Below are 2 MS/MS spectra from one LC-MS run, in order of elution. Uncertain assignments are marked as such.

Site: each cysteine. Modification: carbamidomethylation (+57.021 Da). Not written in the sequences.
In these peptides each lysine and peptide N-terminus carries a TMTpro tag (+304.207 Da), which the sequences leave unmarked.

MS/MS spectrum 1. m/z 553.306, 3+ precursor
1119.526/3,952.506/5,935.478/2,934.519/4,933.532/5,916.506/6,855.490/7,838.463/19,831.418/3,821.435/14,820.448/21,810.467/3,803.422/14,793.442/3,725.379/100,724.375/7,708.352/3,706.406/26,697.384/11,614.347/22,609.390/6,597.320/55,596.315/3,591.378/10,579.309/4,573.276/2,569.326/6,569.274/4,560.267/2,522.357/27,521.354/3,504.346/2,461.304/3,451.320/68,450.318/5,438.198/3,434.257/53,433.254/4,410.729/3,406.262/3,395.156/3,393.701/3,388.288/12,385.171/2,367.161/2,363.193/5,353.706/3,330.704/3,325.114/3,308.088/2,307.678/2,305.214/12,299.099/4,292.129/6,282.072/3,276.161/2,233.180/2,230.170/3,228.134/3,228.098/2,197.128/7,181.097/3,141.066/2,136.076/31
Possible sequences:
- EYQLND[Dehydrated]SAK (75%)
- EYQLNDS[Dehydrated]AK (15%)
The peaks do not settle the modification site.
Taxon: Mus musculus
Matched peaks (top candidate): Imm-Y (136.08), internal LN (228.13), internal YQ (292.13), internal ND[Dehydrated]S (299.10), tag ion (305.21), y4^2+ (353.71), a1 (406.26), y5^2+ (410.73), b1 (434.26), y1 (451.32), y2-H2O (504.35), y2 (522.36), a2 (569.33), b2-H2O (579.31), y3-H2O (591.38), b2 (597.32), y3 (609.39), a3 (697.38), y4 (706.41), b3-NH3 (708.35), b3 (725.38), y5-NH3 (803.42), a4 (810.47), y5 (820.45), b4-NH3 (821.44), b4 (838.46), y6-NH3 (916.51), y6 (933.53), b5-NH3 (935.48), b5 (952.51), b7-NH3 (1119.53)

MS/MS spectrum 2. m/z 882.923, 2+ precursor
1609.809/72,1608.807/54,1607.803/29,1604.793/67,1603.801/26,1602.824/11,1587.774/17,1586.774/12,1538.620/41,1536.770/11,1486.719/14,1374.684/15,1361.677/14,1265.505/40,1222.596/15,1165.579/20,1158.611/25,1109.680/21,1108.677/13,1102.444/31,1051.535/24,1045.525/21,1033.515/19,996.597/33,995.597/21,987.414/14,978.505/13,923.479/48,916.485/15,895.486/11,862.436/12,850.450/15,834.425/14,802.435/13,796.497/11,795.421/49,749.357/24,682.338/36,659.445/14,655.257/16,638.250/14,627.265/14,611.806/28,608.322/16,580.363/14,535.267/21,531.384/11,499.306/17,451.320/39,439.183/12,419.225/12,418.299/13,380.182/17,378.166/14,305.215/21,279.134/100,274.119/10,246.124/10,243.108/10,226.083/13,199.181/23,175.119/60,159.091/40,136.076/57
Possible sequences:
- DDFLQQNGYTPY (99%)
Theoretical neutral mass: 1763.8327 Da | Backbone bonds with an ion: 9 of 11 | Taxon: Mus musculus
Matched peaks: Imm-Y (136.08), y2 (279.13), tag ion (305.22), y3 (380.18), b2 (535.27), b3 (682.34), b4 (795.42), a5 (895.49), b5 (923.48), b6 (1051.54), b7 (1165.58), b8 (1222.60), b10 (1486.72)

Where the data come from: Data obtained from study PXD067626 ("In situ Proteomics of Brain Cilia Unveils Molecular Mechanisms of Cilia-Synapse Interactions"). The sample material stems from Mus musculus. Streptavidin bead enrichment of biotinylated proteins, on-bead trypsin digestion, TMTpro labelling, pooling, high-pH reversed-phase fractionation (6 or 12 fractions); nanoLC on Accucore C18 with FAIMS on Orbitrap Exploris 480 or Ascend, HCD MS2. The sample: extract: streptavidin-enriched biotinylated proteins; fraction: fraction 4. Cleavage enzyme: trypsin. The fragments were produced by HCD.